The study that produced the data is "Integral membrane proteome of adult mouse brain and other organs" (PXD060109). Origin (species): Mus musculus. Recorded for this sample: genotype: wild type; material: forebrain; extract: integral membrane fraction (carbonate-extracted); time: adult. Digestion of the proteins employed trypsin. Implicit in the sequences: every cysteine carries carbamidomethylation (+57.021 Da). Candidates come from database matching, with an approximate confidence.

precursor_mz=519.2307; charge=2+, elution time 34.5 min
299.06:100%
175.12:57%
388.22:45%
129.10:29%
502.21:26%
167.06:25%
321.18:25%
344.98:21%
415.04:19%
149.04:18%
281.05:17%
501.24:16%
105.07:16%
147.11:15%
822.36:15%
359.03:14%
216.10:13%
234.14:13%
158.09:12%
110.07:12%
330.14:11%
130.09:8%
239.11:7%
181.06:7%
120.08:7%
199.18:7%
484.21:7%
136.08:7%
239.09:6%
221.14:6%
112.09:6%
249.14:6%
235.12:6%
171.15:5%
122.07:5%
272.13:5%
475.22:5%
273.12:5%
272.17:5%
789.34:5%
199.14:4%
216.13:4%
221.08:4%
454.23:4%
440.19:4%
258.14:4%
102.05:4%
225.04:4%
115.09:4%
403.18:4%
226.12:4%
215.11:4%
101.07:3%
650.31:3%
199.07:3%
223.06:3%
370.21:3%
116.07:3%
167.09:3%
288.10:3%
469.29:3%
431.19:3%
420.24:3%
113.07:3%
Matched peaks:
ion	m/z
imm(Q)	101.07
imm(F)	120.08
y1-H2O	129.10
y1-NH3	130.09
y1	147.11
b2-NH3	199.07
b2	216.10
y2-H2O	216.13
y2	234.14
b3	273.12
y4-H2O	370.21
y4	388.22
y8-NH3^2+	403.18
y6	650.31
y8	822.36
ID: SQGDFDPGSK
Confidence in the match: 99%
Competing matches: none in contention
Modified residues: none | Molecular formula: C43H64N12O18 | Theoretical neutral mass: 1036.4462 Da | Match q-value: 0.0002 | Stretches of unproven order: S1-Q2, F5-D6, P7-G8